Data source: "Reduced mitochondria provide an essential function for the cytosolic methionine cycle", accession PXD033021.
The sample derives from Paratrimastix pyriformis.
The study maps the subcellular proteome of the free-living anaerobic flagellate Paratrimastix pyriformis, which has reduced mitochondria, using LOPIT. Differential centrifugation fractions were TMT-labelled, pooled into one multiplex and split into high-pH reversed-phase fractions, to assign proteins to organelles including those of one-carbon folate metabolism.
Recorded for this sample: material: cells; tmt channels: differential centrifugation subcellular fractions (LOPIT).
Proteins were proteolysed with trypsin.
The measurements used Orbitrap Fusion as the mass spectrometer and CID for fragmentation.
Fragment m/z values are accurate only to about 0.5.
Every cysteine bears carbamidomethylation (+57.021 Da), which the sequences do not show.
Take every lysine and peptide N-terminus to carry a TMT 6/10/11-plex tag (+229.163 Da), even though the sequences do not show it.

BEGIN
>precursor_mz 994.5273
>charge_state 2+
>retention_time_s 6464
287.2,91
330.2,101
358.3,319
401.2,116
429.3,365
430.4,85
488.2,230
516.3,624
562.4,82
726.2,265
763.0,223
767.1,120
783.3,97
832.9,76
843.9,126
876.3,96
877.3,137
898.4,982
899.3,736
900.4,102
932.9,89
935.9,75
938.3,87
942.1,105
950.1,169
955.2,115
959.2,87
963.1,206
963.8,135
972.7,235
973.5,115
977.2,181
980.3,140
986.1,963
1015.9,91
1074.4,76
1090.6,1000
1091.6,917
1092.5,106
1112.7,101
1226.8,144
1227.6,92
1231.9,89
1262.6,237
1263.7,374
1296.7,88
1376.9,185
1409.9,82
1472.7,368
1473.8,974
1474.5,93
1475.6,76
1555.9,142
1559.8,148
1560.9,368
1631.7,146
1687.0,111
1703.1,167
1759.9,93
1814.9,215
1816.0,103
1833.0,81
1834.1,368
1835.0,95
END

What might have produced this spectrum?
GAASPLGDTLNSLQMQR (prob. 0.99)

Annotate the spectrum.
y9 (1090.6); b8 (898.4); b4 (516.3); y13 (1472.7); b3 (429.3); b2 (358.3); b6 (726.2); y11 (1262.6); a4 (488.2); y14 (1559.8); b11 (1226.8); a3 (401.2); b10 (1112.7); a2 (330.2); b7 (783.3); y7 (876.3); b11 isotope (1227.6); b1 (287.2); b12-17 (1296.7); b3 isotope (430.4); y4 (562.4)

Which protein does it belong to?
E3 ubiquitin-protein ligase (PAPYR_5673, A0ABQ8UGX6), residues 4102 to 4118.